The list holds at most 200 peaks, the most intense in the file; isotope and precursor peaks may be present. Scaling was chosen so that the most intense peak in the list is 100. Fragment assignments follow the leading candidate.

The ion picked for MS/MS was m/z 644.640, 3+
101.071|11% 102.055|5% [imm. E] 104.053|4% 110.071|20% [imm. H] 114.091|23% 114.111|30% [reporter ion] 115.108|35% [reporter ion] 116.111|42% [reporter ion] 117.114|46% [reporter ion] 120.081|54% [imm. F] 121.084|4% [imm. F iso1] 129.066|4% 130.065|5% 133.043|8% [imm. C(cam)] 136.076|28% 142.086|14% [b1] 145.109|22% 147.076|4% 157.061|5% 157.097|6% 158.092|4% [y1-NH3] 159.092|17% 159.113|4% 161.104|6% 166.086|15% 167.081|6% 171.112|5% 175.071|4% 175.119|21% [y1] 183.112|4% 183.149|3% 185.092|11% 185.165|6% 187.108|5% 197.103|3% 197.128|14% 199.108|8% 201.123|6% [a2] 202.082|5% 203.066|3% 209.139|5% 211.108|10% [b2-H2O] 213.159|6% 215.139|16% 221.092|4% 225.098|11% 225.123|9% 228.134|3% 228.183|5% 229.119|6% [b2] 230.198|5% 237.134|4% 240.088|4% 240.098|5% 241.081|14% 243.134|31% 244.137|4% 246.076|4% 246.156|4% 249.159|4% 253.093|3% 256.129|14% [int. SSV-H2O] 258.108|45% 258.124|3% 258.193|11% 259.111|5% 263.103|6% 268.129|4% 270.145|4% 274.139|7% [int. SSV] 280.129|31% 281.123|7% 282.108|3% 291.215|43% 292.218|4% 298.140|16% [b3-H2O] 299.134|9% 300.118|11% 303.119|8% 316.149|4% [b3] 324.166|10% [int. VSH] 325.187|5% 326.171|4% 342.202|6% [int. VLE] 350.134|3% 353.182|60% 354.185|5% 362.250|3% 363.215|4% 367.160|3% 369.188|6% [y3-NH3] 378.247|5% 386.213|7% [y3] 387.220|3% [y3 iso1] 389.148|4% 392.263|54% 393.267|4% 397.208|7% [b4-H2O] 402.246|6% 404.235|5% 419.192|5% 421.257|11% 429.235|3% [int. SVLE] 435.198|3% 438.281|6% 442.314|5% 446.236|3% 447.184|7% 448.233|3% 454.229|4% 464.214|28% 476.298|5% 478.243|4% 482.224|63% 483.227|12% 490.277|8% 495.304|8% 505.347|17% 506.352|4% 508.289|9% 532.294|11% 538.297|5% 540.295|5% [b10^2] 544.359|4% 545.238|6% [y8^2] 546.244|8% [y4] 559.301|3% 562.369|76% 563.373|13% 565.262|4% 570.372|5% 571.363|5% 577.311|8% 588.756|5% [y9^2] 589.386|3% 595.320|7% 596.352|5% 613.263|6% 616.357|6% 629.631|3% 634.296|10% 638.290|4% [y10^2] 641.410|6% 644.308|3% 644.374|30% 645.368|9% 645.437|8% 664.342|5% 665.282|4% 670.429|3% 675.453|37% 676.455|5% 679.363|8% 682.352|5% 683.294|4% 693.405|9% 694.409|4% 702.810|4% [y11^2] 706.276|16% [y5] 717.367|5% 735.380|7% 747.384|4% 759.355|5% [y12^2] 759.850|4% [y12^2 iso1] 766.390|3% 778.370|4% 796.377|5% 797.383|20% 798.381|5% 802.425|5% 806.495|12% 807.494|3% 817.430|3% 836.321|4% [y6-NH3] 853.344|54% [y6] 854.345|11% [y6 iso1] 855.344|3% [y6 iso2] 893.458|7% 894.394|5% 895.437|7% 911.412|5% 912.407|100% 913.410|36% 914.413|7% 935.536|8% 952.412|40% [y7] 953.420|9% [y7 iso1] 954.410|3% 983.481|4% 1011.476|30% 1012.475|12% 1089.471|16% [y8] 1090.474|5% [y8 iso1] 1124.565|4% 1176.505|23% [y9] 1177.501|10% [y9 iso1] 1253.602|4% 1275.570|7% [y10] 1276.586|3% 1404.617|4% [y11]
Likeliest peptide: (ac)-VSSVLEVSHVFC(cam)C(cam)PNR (confident, 99%)
Chemical formula: C82H130N24O26S2 | Theoretical neutral mass: 1930.9030 Da | Intensity explained: 29% | Backbone bonds with an ion: 14 of 15 | Observed mass: 1930.898 Da | Residues the ladder does not order: P14-N15

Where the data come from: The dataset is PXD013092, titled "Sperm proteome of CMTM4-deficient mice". Organism: Mus musculus. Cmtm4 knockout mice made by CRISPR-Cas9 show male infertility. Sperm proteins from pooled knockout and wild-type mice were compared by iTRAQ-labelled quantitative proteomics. The sample: material: sperm; itraq mix: Cmtm4 knockout and wild type. Digest: trypsin. MS instrument: Q Exactive.